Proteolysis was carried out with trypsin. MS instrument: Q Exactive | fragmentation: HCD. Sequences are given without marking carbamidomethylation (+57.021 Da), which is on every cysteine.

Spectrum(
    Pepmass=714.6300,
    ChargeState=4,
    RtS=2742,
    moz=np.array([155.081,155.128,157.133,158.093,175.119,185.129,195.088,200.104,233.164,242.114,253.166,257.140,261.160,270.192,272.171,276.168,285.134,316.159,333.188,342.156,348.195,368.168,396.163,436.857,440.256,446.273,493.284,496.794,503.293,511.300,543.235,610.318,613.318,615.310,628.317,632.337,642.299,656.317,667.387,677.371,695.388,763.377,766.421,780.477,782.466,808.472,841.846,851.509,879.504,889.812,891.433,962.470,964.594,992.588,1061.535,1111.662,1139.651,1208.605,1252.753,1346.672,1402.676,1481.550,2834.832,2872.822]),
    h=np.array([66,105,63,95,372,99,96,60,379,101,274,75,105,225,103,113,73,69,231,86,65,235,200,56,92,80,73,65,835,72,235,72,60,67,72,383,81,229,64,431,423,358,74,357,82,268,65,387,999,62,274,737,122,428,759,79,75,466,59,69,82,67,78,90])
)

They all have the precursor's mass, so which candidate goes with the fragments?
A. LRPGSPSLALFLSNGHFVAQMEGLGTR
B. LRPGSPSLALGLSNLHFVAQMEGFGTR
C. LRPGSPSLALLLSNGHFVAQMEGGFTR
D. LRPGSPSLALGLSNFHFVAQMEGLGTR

A, namely LRPGSPSLALFLSNGHFVAQMEGLGTR. Matched b and y fragment ions: 23 for A, 12 for B, 11 for C and 20 for D.

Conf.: 0.99
Explained peaks:
155.081,int PG
157.133,int LA-CO
158.093,y1-NH3
175.119,y1
185.129,int LA
195.088,int GH
200.104,int AQ
233.164,int LF-CO
242.114,int PGS
253.166,b2-NH3
257.140,int HF-CO
261.160,int LF
270.192,b2
276.168,y2
285.134,int HF
316.159,y3-NH3
333.188,y3
342.156,int GHF
348.195,b7++
396.163,int SNGH
440.256,b9++
446.273,y4
493.284,b5-H2O
496.794,b10++
503.293,y5
511.300,b5
615.310,y6-NH3
632.337,y6
667.387,a7
677.371,b7-H2O
695.388,b7
763.377,y7
780.477,a8
808.472,b8
851.509,a9
879.504,b9
891.433,y8
962.470,y9
964.594,a10
992.588,b10
1061.535,y10
1111.662,a11
1139.651,b11
1208.605,y11
1252.753,b12
1402.676,y13